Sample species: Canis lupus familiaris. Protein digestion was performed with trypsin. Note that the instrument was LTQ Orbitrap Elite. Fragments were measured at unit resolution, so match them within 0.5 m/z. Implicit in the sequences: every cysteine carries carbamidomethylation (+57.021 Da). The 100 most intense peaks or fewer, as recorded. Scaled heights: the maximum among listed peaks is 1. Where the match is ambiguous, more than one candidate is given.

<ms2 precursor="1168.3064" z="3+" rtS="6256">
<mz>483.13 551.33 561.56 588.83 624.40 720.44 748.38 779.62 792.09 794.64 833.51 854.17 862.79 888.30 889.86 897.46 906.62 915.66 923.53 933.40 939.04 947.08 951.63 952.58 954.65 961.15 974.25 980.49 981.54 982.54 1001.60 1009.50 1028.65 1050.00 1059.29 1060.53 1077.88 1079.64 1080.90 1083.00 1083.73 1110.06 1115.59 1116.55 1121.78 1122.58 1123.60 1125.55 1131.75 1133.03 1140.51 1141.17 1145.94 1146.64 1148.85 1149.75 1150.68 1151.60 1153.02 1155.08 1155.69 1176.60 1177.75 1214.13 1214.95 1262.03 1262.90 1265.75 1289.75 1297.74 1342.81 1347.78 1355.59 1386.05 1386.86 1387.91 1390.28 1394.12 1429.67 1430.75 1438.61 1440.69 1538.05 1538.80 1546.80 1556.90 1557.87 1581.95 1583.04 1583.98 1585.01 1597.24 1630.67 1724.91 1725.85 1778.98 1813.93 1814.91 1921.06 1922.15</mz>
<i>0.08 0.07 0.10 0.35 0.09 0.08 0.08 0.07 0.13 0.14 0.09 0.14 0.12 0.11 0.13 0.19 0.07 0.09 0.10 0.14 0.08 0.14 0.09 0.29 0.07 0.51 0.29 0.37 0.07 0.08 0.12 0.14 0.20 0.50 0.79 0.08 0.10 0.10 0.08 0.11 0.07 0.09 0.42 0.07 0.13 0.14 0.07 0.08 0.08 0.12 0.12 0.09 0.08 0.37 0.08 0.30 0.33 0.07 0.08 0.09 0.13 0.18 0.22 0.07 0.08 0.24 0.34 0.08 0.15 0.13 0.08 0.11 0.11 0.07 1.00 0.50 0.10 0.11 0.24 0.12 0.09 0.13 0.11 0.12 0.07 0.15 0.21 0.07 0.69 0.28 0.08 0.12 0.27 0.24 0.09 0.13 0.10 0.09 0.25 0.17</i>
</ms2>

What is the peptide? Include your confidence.
GPRPTDTPSAPSPPPTPAPVPVPLPPSTPAPVSVPK
How sure: secure, 99%
Alternatives: none close

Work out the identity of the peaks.
794.64 → y8
982.54 → y10 +ST
1079.64 → y11 +P
1176.60 → y12 +P
588.83 → y12++
1289.75 → y13 +L
1386.86 → y14 +P
1583.04 → y16 +PV
792.09 → y16++
1778.98 → y18 +PV
974.25 → y20++ +PA
1121.78 → y23++ +PPT
1214.13 → y25++ +SP
1297.74 → y27++ +AP
1440.69 → y30++ +TPS
1597.24 → y33++ +PTD
624.40 → b6
980.49 → b10
1556.90 → b16
1724.91 → b18 +PA
1921.06 → b20 +PV
961.15 → b20++
1009.50 → b21++ +P
1059.29 → b22++ +V
1355.59 → b28++
1630.67 → b34++
1146.64 → b12-H2O
1538.80 → b16-H2O
854.17 → b18-H2O++
981.54 → b10 isotope
1387.91 → y14 isotope
1583.98 → y16 isotope
1725.85 → b18 isotope
1922.15 → b20 isotope

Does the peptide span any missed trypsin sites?
Missed cleavages: none.

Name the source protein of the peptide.
Epidermal growth factor receptor kinase substrate 8 (A0A8C0RTH5), residues 746 to 781; number of other genes with the same peptide: 5.

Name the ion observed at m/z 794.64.
m/z 794.64 is y8: the last 8 residues (PAPVSVPK), charge 1+.